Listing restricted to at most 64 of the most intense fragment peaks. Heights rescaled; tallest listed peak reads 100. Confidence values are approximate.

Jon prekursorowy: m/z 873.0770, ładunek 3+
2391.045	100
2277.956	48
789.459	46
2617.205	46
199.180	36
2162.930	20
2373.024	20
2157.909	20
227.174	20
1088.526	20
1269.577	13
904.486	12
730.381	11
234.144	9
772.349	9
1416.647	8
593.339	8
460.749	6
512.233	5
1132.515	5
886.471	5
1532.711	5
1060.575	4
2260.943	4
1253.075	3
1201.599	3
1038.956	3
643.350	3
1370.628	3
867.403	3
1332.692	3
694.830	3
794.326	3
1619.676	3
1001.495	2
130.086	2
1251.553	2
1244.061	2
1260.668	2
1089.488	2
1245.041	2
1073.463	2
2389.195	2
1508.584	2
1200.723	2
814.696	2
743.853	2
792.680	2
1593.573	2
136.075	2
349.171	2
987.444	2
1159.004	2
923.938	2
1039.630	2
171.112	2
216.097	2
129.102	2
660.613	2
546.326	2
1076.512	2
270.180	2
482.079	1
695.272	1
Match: IIIDSNNNPEHFLTTNPYYDSK with a sodium ion in place of a proton (+21.982 Da) (unlocalised), 90%
Annotation: y1-H2O = 129.102; y1-NH3 = 130.086; Imm-Y = 136.075; a2 = 199.180; internal TN = 216.097; b2 = 227.174; y2 = 234.144; y3 = 349.171; y4 = 512.233; y6 = 772.349; y8 = 987.444; y18-NH3++ = 1073.463; b10 = 1132.515; y21-NH3++ = 1244.061; b11 = 1269.577; b12 = 1416.647; y18 = 2162.930; y19-NH3 = 2260.943; y19 = 2277.956; y20-H2O = 2373.024; y20 = 2391.045; precursor = 2617.205

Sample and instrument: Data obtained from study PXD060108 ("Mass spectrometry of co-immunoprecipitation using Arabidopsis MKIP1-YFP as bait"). Biological source: Arabidopsis thaliana. Conditions of this sample: strain: Col-0; extract: anti-YFP co-immunoprecipitate. Digestion protease: trypsin. The experiment used Q Exactive as its mass spectrometer. The peak lists were processed by MaxQuant, which moves fragments of known charge to their 1+ m/z.